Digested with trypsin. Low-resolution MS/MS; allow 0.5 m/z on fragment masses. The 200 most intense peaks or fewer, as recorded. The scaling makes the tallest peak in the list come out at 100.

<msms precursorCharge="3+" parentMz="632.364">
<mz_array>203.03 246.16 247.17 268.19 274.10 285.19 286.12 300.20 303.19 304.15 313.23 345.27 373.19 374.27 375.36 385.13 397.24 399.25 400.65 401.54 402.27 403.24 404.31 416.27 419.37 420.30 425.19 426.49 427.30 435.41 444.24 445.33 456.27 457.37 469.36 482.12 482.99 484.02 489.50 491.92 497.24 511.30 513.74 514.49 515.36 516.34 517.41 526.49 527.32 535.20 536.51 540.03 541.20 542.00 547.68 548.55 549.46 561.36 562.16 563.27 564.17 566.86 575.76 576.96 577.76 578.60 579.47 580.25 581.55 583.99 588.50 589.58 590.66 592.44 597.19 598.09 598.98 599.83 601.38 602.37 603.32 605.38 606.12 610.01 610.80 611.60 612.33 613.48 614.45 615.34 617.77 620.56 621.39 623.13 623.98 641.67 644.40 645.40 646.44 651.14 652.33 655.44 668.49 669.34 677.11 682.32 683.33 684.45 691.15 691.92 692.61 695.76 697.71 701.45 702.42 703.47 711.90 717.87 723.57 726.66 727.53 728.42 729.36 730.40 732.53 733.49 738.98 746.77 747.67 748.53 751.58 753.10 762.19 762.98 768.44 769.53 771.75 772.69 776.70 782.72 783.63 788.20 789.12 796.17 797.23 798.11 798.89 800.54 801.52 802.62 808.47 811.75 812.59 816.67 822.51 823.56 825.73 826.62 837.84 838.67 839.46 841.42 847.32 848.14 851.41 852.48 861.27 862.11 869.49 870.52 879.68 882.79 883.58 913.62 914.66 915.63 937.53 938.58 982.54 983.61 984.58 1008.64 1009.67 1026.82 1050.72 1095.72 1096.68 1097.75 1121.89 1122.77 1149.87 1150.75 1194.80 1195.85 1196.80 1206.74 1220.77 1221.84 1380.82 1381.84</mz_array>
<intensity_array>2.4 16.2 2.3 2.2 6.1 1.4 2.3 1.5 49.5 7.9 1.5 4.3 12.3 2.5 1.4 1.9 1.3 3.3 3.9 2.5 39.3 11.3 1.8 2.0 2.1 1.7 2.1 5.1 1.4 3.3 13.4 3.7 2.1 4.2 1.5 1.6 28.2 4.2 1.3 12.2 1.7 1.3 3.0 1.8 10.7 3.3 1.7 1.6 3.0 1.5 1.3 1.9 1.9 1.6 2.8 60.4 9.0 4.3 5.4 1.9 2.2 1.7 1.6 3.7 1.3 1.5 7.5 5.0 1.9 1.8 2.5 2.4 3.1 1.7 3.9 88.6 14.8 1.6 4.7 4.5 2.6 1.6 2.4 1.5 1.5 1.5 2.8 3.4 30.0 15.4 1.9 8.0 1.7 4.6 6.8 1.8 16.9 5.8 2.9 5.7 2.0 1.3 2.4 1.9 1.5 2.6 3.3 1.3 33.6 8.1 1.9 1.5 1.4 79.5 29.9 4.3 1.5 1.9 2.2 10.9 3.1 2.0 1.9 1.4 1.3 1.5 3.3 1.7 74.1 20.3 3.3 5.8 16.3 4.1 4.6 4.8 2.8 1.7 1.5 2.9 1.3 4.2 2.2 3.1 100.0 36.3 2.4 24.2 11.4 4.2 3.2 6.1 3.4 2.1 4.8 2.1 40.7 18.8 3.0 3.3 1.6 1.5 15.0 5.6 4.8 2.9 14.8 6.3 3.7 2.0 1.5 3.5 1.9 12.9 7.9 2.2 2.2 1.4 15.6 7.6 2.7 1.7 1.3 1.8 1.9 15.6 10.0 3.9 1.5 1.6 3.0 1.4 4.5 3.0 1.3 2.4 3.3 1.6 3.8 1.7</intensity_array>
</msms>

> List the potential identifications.
MAAVAPNLTILVGELVGAR (very high)

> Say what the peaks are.
- b16²⁺, 797.23
- b12²⁺, 598.09
- y7, 701.45
- b15²⁺, 747.67
- b11²⁺, 548.55
- y3, 303.19
- b17²⁺, 825.73
- y4, 402.27
- b14²⁺, 691.15
- y7 isotope, 702.42
- b10-H2O²⁺, 482.99
- y8, 800.54
- y6, 644.40
- y15²⁺, 762.19
- y2, 246.16
- b11, 1095.72
- b10, 982.54
- y17²⁺, 847.32
- b18²⁺, 861.27
- b5, 444.24
- y9, 913.62
- b4, 373.19
- b10²⁺, 491.92
- y8 isotope, 801.52
- y4 isotope, 403.24
- y14²⁺, 726.66
- y5, 515.36
- b11 isotope, 1096.68
- y9 isotope, 914.66
- b10 isotope, 983.61
- b3, 274.10
- y6 isotope, 645.40
- b8, 768.44
- b12, 1194.80
- y9²⁺, 457.37
- b14, 1380.82
- b9, 869.49
- b5 isotope, 445.33
- y5 isotope, 516.34
- b12 isotope, 1195.85
- b4 isotope, 374.27
- b2, 203.03
- b9 isotope, 870.52
- b14 isotope, 1381.84

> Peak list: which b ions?
b2, b3, b4, b5, b8, b9, b10, b11, b12, b14, b15, b16, b17 and b18.

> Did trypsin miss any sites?
None were missed.

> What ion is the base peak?
The peak at m/z 797.23 comes from b16²⁺, that is, the first 16 residues (MAAVAPNLTILVGELV), charge 2+.